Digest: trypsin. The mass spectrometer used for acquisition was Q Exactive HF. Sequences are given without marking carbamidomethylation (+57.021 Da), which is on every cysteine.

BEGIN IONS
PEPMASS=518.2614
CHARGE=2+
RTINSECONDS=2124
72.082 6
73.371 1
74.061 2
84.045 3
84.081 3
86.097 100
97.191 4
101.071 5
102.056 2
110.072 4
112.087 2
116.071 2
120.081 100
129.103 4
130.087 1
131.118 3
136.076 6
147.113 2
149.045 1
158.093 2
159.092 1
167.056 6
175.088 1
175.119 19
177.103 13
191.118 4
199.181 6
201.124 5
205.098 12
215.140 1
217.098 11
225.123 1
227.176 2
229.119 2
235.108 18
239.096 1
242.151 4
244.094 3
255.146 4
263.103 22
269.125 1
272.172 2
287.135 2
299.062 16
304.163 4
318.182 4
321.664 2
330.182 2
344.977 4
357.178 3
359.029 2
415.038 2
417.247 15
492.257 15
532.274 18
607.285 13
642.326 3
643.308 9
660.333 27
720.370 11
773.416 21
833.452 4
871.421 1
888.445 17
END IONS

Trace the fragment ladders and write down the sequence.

Precursor neutral mass is 1034.508 Da (m/z 518.2614, charge state 2+).

Beginning at water plus a proton (19.018), read the y ions from the C-terminus:
y1 175.119: +156.101 = R
y2 304.163: +129.044 = E
y3 417.247: +113.084 = L/I
y4 532.274: +115.027 = D
y5 660.333: +128.059 = Q
y6 773.416: +113.083 = L/I
y7 888.445: +115.029 = D
Whole peptide (MH+) minus the last y ion: 147.07 = F

FDIQDLER matches; calculated mass 1034.503 Da. Note that the steps do not separate L from I.

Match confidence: very high
Ion assignments:
mz,ion
175.119,y(1)
304.163,y(2)
417.247,y(3)
532.274,y(4)
660.333,y(5)
773.416,y(6)
888.445,y(7)
263.103,b(2)
158.093,y(1)-NH3
287.135,y(2)-NH3
642.326,y(5)-H2O
643.308,y(5)-NH3
321.664,y(5)-H2O(2+)
871.421,y(7)-NH3
235.108,a(2)
201.124,internal-DI-CO
229.119,internal-DI
242.151,internal-IQ
244.094,internal-QD
357.178,internal-DIQ
84.045,imm. E-H2O
86.097,imm. L/I
101.071,imm. Q
102.056,imm. E
112.087,imm. R-NH3
120.081,imm. F